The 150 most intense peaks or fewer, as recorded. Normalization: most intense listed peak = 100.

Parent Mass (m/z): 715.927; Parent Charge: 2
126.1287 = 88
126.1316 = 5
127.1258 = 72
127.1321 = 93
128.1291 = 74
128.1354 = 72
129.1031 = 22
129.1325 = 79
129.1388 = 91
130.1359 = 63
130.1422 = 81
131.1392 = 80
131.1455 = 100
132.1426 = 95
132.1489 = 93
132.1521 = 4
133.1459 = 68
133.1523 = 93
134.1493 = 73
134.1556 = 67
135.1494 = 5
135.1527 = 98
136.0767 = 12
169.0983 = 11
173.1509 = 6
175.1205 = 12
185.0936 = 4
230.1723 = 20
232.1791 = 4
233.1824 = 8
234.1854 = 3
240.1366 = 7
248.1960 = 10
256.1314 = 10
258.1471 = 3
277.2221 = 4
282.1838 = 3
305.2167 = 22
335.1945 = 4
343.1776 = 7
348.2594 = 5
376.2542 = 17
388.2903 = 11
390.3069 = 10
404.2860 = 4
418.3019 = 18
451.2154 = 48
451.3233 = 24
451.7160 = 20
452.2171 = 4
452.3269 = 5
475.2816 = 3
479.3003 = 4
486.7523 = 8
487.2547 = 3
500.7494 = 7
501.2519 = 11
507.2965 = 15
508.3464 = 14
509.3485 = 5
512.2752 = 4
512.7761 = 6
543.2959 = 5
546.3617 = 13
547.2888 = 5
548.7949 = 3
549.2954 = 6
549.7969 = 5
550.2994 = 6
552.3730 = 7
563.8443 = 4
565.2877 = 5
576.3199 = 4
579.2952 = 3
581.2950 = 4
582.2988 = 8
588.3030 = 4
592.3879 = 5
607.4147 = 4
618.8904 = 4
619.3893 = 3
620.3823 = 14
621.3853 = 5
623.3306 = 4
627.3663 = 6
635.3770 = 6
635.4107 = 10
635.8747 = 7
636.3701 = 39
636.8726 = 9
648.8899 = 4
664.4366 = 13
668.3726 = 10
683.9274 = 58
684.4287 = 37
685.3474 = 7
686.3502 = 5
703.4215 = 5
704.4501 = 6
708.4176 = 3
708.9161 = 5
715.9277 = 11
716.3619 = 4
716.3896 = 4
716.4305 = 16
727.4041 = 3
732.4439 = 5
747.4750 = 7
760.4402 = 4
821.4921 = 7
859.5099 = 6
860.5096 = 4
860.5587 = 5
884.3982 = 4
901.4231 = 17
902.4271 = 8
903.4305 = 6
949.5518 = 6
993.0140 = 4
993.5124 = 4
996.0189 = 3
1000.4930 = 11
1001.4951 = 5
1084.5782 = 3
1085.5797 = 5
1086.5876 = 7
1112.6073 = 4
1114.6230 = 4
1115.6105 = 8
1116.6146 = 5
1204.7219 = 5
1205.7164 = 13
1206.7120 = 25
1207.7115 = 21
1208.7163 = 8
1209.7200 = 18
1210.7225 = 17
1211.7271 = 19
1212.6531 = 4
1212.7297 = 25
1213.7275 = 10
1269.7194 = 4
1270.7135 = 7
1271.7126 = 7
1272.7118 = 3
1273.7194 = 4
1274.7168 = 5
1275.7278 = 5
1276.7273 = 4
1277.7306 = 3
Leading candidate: (+304.21)-AMLM(+15.99)GVGK(+304.21) (highly likely, 90%)
Modified residues: a TMTpro tag on the N-terminus, oxidation on M4 and a TMTpro tag on K8 | Molecular formula: C50[13C]14H113N11[15N]4O16S2 | Calculated mass: 1429.8282 Da | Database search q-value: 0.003 | Protein: Diacylglycerol kinase gamma (Dgkg, Q91WG7) | Measured neutral mass: 1429.839 Da | Residues whose order the peaks leave open: none
What each peak is: 126.13: reporter ion, 126.13: reporter ion, 127.13: reporter ion, 127.13: reporter ion, 128.13: reporter ion, 128.14: reporter ion, 129.13: reporter ion, 129.14: reporter ion, 130.14: reporter ion, 130.14: reporter ion, 131.14: reporter ion, 131.15: reporter ion, 132.14: reporter ion, 132.15: reporter ion, 132.15: reporter ion, 133.15: reporter ion, 133.15: reporter ion, 134.15: reporter ion, 134.16: reporter ion, 135.15: reporter ion, 135.15: reporter ion, 305.22: cleaved tag, 348.26: a1, 376.25: b1, 451.32: y1, 452.33: y1+i, 479.30: a2, 507.30: b2, 508.35: y2, 509.35: y2+i, 592.39: a3, 607.41: y3, 620.38: b3, 621.39: b3+i, 664.44: y4, 683.93: prec-CH4SO^2, 684.43: prec-CH4SO^2+i, 703.42: b4-CH4SO, 715.93: prec^2, 716.43: prec^2+i, 747.48: y5-CH4SO, 760.44: b5-CH4SO, 859.51: b6-CH4SO, 860.51: b6-CH4SO+i, 860.56: y6-CH4SO

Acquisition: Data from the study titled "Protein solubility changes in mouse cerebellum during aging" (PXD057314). In terms of species, the sample is from Mus musculus. Sample conditions: run type: fraction series; material: cerebellum; fraction: 42. The protease used was trypsin. Fragmentation was carried out by HCD, with Orbitrap Exploris 480 as the instrument.